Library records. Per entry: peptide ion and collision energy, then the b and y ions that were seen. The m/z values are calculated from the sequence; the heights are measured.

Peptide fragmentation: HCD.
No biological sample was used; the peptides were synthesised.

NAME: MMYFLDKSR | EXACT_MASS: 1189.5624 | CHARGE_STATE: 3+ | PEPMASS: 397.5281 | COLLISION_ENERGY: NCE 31
m/z,intensity,Annotation
175.12,15,y1
195.63,1,y3(2+)
253.14,1,y4(2+)
262.15,17,y2
263.09,6,b2
309.68,9,y5(2+)
383.22,35,y6(2+)
390.25,62,y3
426.15,1,b3
464.75,20,y7(2+)
505.27,67,y4
530.27,6,y8(2+)
618.36,100,y5
765.43,95,y6
928.49,26,y7

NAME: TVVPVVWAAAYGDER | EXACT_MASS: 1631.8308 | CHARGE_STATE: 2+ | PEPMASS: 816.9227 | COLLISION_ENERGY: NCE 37
m/z,intensity,Annotation
175.12,22,y1
201.12,96,b2
300.19,8,b3
304.16,89,y2
397.24,8,b4
419.19,2,y3
476.21,9,y4
496.31,3,b5
639.27,16,y5
710.31,25,y6
781.35,47,y7
852.38,63,y8
1038.46,100,y9
1137.53,57,y10
1236.60,15,y11
1333.65,86,y12
1432.72,5,y13

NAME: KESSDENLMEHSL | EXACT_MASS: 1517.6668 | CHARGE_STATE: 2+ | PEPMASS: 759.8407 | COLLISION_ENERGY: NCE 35
m/z,intensity,Annotation
110.07,100,immonium H
132.10,3,y1
219.13,6,y2
258.14,13,b2
345.18,5,b3
356.19,44,y3
452.21,2,b8(2+)
485.24,10,y4
547.24,12,b5
616.28,13,y5
650.78,13,b11(2+)
676.28,3,b6
694.29,12,b12(2+)
729.36,5,y6
790.32,10,b7
843.40,3,y7
903.41,12,b8
972.45,3,y8
1034.45,9,b9
1087.47,5,y9
1163.49,23,b10
1261.54,10,y11
1390.58,4,y12

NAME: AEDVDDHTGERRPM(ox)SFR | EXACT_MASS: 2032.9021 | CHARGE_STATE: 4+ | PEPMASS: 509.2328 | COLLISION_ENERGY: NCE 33
m/z,intensity,Annotation
175.12,5,y1
201.09,14,b2
316.11,7,b3
405.21,2,y6(2+)
463.90,30,y11(3+)
483.26,3,y7(2+)
502.24,15,y12(3+)
540.58,19,y13(3+)
556.25,2,y4
573.61,23,y14(3+)
611.95,100,y15(3+)
626.81,2,y10(2+)
653.31,3,y5
654.96,20,y16(3+)

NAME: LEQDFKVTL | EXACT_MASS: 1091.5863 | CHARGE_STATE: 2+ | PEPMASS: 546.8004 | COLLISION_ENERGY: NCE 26
m/z,intensity,Annotation
132.10,29,y1
233.15,46,y2
243.13,100,b2
332.22,6,y3
371.19,15,b3
425.74,37,y7(2+)
430.73,4,b7(2+)
460.31,18,y4
481.25,13,b8(2+)
486.22,9,b4
490.26,23,y8(2+)
607.38,27,y5
633.29,10,b5
722.41,43,y6
761.38,8,b6
850.47,98,y7
860.45,37,b7
961.50,29,b8
979.51,29,y8

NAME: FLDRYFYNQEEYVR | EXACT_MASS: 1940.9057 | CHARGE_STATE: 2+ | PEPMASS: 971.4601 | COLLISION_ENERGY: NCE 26
m/z,intensity,Annotation
175.12,27,y1
261.16,4,b2
274.19,3,y2
376.19,2,b3
437.25,18,y3
532.29,10,b4
566.29,17,y4
624.29,2,y9(2+)
624.30,2,b9(2+)
688.82,2,b10(2+)
695.34,5,y5
695.35,5,b5
753.34,8,b11(2+)
783.87,100,y11(2+)
823.39,3,y6
834.87,3,b12(2+)
841.38,5,y12(2+)
842.42,4,b6
937.44,10,y7
1005.48,6,b7
1100.50,11,y8
1119.53,4,b8
1247.57,10,y9
1376.63,8,b10
1410.63,10,y10
1505.67,11,b11
1668.73,2,b12
1767.80,6,b13

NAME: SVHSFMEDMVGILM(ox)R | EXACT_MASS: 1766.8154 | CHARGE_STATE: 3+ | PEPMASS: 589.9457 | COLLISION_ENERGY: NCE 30
m/z,intensity,Annotation
175.12,8,y1
322.15,5,y2
324.17,2,b3
352.71,2,y6(2+)
435.24,22,y3
467.19,12,b8(2+)
540.26,5,y9(2+)
548.32,10,y4
558.27,3,b5
605.34,100,y5
689.31,8,b6
704.41,22,y6
818.35,7,b7
835.45,2,y7
933.38,55,b8
1064.42,30,b9
1220.51,3,b11

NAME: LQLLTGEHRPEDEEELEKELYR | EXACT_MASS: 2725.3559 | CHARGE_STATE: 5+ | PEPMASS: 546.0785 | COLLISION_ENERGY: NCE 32
m/z,intensity,Annotation
175.12,9,y1
242.15,27,b2
338.18,5,y2
354.71,11,y5(2+)
355.23,4,b3
419.23,4,y6(2+)
451.27,16,y3
475.77,8,y7(2+)
540.29,8,y8(2+)
560.27,3,y13(3+)
580.31,33,y4
612.30,5,y14(3+)
657.99,19,y15(3+)
669.33,6,y10(2+)
701.00,4,y16(3+)
708.40,23,y5
720.01,38,y17(3+)
726.85,1,y11(2+)
753.69,100,y18(3+)
791.38,32,y19(3+)
829.08,2,y20(3+)
837.45,17,y6
839.89,4,y13(2+)
888.92,2,b15(2+)
917.94,2,y14(2+)
950.53,6,y7
986.47,3,y15(2+)
1130.03,1,y18(2+)

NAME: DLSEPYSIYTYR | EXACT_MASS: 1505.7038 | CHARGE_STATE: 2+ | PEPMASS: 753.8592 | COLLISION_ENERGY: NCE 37
m/z,intensity,Annotation
175.12,15,y1
229.12,39,b2
316.15,10,b3
338.18,6,y2
439.23,9,y3
445.19,1,b4
531.77,3,y8(2+)
602.29,24,y4
715.38,12,y5
802.41,40,y6
965.47,22,y7
1062.53,100,y8
1191.57,6,y9
1278.60,14,y10

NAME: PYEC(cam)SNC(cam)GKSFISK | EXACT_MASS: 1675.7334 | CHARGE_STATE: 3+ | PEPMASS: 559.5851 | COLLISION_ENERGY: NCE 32
m/z,intensity,Annotation
147.11,47,y1
234.14,100,y2
261.12,49,b2
347.23,22,y3
383.73,3,y7(2+)
390.17,23,b3
463.74,9,y8(2+)
494.30,11,y4
520.76,4,y9(2+)
550.20,12,b4
564.28,14,y10(2+)
581.33,49,y5
592.23,12,b10(2+)
637.23,5,b5
644.29,65,y11(2+)
665.76,9,b11(2+)
708.82,83,y12(2+)
709.42,5,y6
751.27,6,b6
765.82,3,b13(2+)
766.45,31,y7
790.35,88,y13(2+)
911.30,2,b7
926.48,21,y8
968.32,3,b8
1040.52,12,y9
1127.55,22,y10
1183.45,6,b10
1287.58,12,y11